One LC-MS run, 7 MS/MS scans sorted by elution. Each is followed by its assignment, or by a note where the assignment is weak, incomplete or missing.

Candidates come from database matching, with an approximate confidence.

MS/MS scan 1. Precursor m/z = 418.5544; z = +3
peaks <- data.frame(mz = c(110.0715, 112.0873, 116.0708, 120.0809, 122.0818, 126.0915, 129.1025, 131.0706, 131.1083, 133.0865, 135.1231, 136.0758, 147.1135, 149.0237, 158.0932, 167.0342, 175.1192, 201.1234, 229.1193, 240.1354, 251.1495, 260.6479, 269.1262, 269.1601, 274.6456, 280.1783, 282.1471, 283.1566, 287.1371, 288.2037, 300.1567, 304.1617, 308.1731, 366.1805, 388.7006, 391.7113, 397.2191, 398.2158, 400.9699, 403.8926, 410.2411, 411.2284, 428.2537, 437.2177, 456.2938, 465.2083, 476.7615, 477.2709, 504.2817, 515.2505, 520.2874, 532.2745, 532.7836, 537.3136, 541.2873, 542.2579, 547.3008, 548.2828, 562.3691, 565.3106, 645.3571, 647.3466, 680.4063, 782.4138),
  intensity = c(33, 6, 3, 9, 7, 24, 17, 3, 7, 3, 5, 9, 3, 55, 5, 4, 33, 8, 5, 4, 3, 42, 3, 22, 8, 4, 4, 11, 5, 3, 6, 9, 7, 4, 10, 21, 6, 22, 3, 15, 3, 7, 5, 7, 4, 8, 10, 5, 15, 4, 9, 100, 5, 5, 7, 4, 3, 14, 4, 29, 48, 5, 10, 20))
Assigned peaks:
175.1192 y(1)
304.1617 y(2)
532.2745 y(4)
645.3571 y(5)
782.4138 y(6)
391.7113 y(6)²⁺
158.0932 y(1)-NH3
287.1371 y(2)-NH3
515.2505 y(4)-NH3
240.1354 b(2)-H2O
366.1805 int. HLD
110.0715 Imm-H
112.0873 Imm-R-NH3
Peptide call: KEK(mal)HLDLER, probability 0.50; K(mal)EKHLDLER, probability 0.40
The fragments leave the site open.

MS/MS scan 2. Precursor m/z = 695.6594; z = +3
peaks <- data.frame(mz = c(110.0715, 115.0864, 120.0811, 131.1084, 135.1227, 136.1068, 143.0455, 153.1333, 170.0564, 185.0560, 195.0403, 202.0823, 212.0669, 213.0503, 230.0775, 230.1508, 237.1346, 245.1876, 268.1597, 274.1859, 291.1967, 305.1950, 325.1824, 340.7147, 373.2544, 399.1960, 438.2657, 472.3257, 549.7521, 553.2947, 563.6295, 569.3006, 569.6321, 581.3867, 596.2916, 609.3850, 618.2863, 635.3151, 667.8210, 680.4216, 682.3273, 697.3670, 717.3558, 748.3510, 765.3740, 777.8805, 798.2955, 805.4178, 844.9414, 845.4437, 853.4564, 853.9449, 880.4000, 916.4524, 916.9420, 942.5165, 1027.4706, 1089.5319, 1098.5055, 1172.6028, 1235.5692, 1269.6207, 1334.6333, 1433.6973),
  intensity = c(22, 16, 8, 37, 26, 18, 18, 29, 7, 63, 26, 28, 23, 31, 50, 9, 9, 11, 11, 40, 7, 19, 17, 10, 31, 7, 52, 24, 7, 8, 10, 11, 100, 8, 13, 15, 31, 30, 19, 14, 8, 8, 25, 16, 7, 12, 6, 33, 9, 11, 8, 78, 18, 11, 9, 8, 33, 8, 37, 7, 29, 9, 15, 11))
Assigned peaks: nothing assigned
Peptide call: unknown

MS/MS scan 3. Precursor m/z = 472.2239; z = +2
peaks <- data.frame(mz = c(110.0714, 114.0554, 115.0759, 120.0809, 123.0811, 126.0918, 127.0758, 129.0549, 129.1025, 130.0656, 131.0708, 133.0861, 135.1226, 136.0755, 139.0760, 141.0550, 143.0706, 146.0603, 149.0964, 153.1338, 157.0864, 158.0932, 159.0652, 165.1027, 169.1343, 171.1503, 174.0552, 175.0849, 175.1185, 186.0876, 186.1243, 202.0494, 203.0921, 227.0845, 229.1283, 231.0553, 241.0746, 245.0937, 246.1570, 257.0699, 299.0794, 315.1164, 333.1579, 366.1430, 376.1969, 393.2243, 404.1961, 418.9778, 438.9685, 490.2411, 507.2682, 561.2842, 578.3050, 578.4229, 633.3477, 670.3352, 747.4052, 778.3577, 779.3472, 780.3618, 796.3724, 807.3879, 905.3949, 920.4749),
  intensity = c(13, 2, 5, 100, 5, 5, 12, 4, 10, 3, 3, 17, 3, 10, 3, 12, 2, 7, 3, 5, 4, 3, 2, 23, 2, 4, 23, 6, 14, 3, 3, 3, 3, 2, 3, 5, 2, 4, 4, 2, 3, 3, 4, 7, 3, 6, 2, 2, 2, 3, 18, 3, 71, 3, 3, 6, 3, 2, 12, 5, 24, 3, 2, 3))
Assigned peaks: nothing assigned
Peptide call: unknown

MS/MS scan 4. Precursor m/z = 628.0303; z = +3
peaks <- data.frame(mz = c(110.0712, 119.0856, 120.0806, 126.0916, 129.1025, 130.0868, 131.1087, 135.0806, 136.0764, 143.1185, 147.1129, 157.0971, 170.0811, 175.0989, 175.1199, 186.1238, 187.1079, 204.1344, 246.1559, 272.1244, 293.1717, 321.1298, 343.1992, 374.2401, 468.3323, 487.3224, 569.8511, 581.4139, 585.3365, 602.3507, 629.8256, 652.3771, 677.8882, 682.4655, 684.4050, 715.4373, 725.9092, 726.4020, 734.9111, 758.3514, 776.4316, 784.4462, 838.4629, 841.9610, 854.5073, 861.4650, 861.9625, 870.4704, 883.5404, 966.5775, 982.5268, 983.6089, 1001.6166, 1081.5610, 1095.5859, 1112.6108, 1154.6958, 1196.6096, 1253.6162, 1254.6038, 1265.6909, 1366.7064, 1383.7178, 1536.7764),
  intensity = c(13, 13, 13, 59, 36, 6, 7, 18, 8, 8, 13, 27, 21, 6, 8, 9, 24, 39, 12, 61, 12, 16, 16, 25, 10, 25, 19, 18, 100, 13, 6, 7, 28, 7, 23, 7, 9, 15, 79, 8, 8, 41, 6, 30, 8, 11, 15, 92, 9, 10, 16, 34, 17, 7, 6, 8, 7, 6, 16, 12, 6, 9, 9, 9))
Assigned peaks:
175.1199 y(1)
246.1559 y(2)
585.3365 y(5)
293.1717 y(5)²⁺
684.4050 y(6)
468.3323 b(4)
581.4139 b(5)
682.4655 b(6)
883.5404 b(9)
982.5268 y(8)-NH3
1095.5859 y(10)-H2O
120.0806 b(2)-NH3²⁺
966.5775 b(10)-H2O
Peptide call: RVVLITSGGTK(mal)VPLEAR, probability 0.95
PTMs: malonylation on K11 | Monoisotopic mass: 1881.0684 Da | Precursor error: +0.4 ppm | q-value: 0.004

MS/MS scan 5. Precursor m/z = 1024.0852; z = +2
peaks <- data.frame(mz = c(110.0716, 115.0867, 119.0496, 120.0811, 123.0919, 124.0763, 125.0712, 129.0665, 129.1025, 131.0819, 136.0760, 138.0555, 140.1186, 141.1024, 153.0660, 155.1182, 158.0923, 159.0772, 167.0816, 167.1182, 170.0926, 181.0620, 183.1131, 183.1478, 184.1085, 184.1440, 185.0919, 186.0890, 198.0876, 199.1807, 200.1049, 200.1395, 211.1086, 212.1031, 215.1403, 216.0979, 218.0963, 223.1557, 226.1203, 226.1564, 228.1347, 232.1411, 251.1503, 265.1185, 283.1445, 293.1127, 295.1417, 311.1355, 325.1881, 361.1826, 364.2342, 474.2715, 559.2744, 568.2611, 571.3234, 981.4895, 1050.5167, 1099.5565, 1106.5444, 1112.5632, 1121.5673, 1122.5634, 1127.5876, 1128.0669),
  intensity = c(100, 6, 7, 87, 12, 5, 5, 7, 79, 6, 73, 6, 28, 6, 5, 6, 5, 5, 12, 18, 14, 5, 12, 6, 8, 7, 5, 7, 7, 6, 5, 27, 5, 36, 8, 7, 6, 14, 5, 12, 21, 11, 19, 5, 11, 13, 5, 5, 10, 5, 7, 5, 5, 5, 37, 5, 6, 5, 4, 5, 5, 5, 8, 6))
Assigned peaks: nothing assigned
Peptide call: no peptide assigned

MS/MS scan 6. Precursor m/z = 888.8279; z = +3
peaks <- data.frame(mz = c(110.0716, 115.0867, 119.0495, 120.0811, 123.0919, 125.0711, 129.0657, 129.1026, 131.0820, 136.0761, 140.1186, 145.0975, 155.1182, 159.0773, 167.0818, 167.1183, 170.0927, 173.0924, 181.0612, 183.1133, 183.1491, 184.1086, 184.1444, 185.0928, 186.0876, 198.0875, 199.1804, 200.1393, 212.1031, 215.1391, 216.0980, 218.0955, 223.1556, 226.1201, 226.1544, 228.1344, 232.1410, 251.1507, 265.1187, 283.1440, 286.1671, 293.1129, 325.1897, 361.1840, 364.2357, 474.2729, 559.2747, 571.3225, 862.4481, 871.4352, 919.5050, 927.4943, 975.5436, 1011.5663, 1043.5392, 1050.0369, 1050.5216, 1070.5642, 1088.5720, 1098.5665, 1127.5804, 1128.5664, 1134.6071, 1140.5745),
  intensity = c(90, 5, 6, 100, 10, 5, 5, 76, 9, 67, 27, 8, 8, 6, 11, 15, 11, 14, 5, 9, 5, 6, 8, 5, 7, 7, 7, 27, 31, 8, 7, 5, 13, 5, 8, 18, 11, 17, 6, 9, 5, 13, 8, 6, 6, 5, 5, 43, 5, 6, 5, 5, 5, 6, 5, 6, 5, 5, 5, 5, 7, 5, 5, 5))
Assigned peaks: nothing assigned
Peptide call: no reliable match

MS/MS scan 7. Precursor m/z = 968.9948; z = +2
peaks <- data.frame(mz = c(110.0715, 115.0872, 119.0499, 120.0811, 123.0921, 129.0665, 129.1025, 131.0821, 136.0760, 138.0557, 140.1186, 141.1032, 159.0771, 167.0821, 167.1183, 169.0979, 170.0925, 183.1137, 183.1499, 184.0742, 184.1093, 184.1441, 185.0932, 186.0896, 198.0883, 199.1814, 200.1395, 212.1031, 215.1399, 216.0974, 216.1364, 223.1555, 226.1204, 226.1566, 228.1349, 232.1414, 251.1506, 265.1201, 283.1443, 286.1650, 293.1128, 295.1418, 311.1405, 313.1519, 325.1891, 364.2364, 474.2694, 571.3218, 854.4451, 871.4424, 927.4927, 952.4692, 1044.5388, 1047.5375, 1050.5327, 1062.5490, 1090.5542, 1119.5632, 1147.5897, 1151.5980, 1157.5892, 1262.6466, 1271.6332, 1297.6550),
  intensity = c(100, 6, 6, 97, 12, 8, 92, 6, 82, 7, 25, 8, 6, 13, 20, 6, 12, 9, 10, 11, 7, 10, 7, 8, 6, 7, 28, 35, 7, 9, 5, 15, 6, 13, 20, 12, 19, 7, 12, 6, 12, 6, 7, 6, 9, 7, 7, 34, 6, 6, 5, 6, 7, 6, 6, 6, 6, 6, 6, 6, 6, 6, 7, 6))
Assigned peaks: nothing assigned
Peptide call: no confident match

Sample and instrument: Source species: Mus musculus. The study asks how the mitochondrial enzyme ACSF3 drives daily rhythms of protein lysine malonylation and hepatic metabolism. Livers from control shRNA and Acsf3 knockdown mice were collected around the clock, spiked with a common heavy SILAC liver reference, and malonylated peptides were enriched and quantified. The sample: material: liver; genotype: Acsf3 knockdown (sh-Acsf3); time: 21 hour; extract: anti-malonyl-lysine antibody enrichment; spike-in: heavy SILAC liver reference mix. Digested with trypsin. Fragmentation by HCD; spectra measured on Orbitrap Exploris 480.